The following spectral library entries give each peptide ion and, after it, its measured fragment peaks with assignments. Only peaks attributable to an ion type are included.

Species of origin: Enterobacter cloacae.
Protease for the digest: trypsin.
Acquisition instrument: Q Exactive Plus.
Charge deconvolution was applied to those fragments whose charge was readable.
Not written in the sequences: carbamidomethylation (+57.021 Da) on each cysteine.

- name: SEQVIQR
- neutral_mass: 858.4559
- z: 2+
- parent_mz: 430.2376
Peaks
60.045 | 17 a1; 72.082 | 24 V immonium; 84.045 | 22 E-18 immonium; 86.097 | 76 L/I immonium; 101.072 | 62 Q immonium
175.119 | 55 y1; 189.087 | 88 a2; 217.082 | 46 b2; 286.151 | 12 y2-17; 303.178 | 34 y2
345.141 | 18 b3; 416.262 | 67 y3; 515.330 | 80 y4; 626.365 | 29 y5-17; 643.390 | 100 y5
Match confidence: fairly high, 90%